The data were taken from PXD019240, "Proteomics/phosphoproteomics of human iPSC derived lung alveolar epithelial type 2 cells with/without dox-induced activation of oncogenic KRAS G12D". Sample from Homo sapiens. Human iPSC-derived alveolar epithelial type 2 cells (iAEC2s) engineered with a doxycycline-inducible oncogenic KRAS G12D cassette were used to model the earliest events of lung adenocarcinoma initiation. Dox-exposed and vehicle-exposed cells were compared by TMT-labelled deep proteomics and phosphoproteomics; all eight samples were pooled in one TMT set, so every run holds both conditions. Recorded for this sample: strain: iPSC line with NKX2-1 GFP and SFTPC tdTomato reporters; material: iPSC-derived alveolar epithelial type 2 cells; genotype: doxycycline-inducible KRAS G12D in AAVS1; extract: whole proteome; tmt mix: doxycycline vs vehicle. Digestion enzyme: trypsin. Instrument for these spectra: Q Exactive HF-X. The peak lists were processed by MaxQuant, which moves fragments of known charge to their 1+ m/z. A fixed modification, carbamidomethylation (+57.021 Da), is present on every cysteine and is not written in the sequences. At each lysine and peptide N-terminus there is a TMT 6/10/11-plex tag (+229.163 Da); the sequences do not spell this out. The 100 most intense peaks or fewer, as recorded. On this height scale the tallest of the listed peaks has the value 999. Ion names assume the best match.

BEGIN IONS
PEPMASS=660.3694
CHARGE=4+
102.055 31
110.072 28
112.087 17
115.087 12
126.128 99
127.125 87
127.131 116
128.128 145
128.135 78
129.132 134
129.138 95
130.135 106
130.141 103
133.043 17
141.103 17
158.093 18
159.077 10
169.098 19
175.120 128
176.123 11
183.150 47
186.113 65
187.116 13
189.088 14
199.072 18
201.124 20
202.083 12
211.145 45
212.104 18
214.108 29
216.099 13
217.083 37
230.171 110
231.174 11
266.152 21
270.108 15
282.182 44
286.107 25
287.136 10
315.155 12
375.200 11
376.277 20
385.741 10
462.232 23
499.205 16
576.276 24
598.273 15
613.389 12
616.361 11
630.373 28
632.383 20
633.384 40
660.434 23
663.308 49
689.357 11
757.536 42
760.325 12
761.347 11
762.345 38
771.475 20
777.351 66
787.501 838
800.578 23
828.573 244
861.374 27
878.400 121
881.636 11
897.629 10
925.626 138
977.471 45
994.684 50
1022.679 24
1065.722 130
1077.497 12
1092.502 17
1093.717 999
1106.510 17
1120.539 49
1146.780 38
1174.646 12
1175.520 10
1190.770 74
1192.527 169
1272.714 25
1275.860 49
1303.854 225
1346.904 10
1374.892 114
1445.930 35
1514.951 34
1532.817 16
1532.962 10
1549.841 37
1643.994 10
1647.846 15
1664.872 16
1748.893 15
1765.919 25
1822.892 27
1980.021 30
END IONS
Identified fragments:
mz,ion
175.12,y1 +R
375.20,y3 +AE
462.23,y4 +S
576.28,y5 +N
663.31,y6 +S
777.35,y7 +N
878.40,y8 +T
977.47,y9 +V
1106.51,y10 +E
757.54,b3 +GLK
828.57,b4 +A
925.63,b5 +P
1022.68,b6 +P
1093.72,b7 +A
1190.77,b8 +P
1303.85,b9 +L
1374.89,b10 +A
1445.93,b11 +A
1532.96,b12 +S
158.09,y1-NH3
287.14,y2-NH3
760.33,y7-NH3
861.37,y8-NH3
1514.95,b12-H2O
1643.99,b13-H2O
800.58,a4
897.63,a5
994.68,a6
1065.72,a7
1275.86,a9
1346.90,a10
141.10,internal AP-CO
159.08,internal AS
169.10,internal AP
183.15,internal PL-CO
189.09,internal SE-CO
199.07,internal SE-H2O
201.12,internal VT
202.08,internal NS
211.15,internal PL
216.10,internal TN
217.08,internal SE
266.15,internal APP
282.18,internal APL
102.06,immonium E
112.09,immonium R-NH3
230.17,whole tag
126.13,tag reporter
127.13,tag reporter
127.13,tag reporter
128.13,tag reporter
128.14,tag reporter
129.13,tag reporter
129.14,tag reporter
130.14,tag reporter
130.14,tag reporter
176.12,y1 isotope
231.17,whole tag isotope
Suggested sequence: GLKAPPAPLAASEVTNSNSAER - very strong
Modified residues: only the fixed ones
Formula: C108[13C]8H194N30[15N]2O37
Calculated monoisotopic mass: 2637.4492 Da
Error: -0.3 ppm
Bonds covered: 18 of 21
Protein match: Inner nuclear membrane protein Man1 (LEMD3, Q9Y2U8)
Location: 169-190
Protein's organism: Homo sapiens
Precursor neutral mass: 2637.448 Da
Stretches of unproven order: G1-K3, A20-E21